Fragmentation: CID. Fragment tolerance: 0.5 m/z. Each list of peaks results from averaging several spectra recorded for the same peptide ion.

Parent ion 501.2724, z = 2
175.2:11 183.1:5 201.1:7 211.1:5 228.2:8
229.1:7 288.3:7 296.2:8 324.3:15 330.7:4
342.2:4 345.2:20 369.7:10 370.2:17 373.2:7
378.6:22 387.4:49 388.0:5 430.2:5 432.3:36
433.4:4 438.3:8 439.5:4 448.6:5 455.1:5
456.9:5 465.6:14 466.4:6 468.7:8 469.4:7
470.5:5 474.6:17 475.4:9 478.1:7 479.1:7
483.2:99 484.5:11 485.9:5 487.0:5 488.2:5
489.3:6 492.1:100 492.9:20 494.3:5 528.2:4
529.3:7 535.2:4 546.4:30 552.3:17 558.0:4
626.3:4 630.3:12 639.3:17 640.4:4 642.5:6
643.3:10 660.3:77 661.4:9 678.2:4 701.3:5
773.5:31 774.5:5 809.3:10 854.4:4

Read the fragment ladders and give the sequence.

The precursor, m/z 501.2724 with charge state 2+, has neutral mass 1000.530 Da.

The y ions, taken from the C-terminus, build up from water plus a proton (19.018):
y1 175.2: +156.2 = R
y2 288.3: +113.1 = L/I
y3 345.2: +56.9 = G
y4 432.3: +87.1 = S
y5 546.4: +114.1 = N
y6 660.3: +113.9 = N
y7 773.5: +113.2 = L/I
Gap between the last y ion and the whole peptide (MH+): 228.0 = a gap, perhaps D + L/I, or E + V, or M + P, or N + N

So far the sequence reads (228.0 Da)LNNSGLR, with masses in place of the unread parts. L is written for L/I.

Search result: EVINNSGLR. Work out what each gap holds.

228.0: EV, 228.111 by calculation
Total: 1000.530 Da calculated, 1000.530 Da from the precursor.

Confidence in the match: near certain
Ion assignments:
y1: 175.2
a2: 201.1
b2-H2O: 211.1
y2: 288.3
b3-H2O: 324.3
y6^2+: 330.7
b3: 342.2
y3: 345.2
y7^2+: 387.4
y4: 432.3
y4 isotope: 433.4
b4-H2O: 438.3
parent-H2O^2+: 492.1
y5-NH3: 529.3
y5: 546.4
b5-H2O: 552.3
b6-H2O: 639.3
y6-NH3: 643.3
y6: 660.3
y6 isotope: 661.4
y7: 773.5
y7 isotope: 774.5